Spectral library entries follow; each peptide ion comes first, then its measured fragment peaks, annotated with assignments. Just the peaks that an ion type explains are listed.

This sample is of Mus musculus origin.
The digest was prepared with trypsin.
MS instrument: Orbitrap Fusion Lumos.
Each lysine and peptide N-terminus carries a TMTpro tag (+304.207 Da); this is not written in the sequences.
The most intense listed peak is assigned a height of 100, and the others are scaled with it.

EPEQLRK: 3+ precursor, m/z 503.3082
1) 305.214[83] tag ion
2) 406.262[13] a1
3) 434.257[100] b1
4) 451.320[32] y1
5) 590.394[25] y2-NH3
6) 632.357[7] a3
7) 660.352[35] b3
8) 703.479[14] y3-NH3
9) 788.410[16] b4
10) 848.562[27] y4
11) 901.492[7] b5
12) 1057.622[16] y6-NH3
13) 1074.658[90] y6
Assignment confidence: high, 95%

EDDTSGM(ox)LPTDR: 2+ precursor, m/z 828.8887
1) 158.092[10] y1-NH3
2) 175.118[100] y1
3) 273.119[11] y2-NH3
4) 290.145[7] y2
5) 305.214[19] tag ion
6) 406.262[10] a1
7) 434.257[17] b1
8) 471.220[30] y4-NH3
9) 488.246[37] y4
10) 521.289[11] a2
11) 549.284[25] b2
12) 584.305[6] y5-NH3
13) 601.331[16] y5
14) 664.310[35] b3
15) 741.389[8] y7-CH4SO
16) 824.393[8] a5
17) 852.390[8] b5
18) 909.409[26] b6
19) 929.468[73] y9-CH4SO
20) 992.448[25] b7-CH4SO
21) 1044.494[38] y10-CH4SO
22) 1056.448[9] b7
23) 1105.535[11] b8-CH4SO
24) 1108.490[7] y10
25) 1159.521[15] y11-CH4SO
Assignment confidence: very high, 99%

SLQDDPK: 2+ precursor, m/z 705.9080
1) 305.215[11] tag ion
2) 392.247[11] b1
3) 451.321[16] y1
4) 505.331[7] b2
5) 548.373[100] y2
6) 633.390[9] b3
7) 663.400[6] y3
8) 696.904[7] parent-H2O 2+
9) 748.416[23] b4
10) 778.429[10] y4
11) 845.425[6] b5-H2O
12) 863.443[70] b5
13) 1019.562[6] y6
Assignment confidence: very high, 99%

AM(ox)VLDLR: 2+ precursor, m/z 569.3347
1) 158.092[3] y1-NH3
2) 175.118[12] y1
3) 229.117[1] int. LD
4) 271.176[5] y2-NH3
5) 288.203[100] y2
6) 305.214[4] tag ion
7) 348.256[2] a1
8) 376.251[7] b1
9) 386.203[2] y3-NH3
10) 459.289[3] b2-CH4SO
11) 516.312[4] y4
12) 523.288[2] b2
13) 558.357[5] b3-CH4SO
14) 622.354[4] b3
15) 671.440[4] b4-CH4SO
16) 698.417[2] y6-CH4SO
17) 735.440[1] b4
18) 786.466[39] b5-CH4SO
19) 850.465[10] b5
Assignment confidence: very high, 99%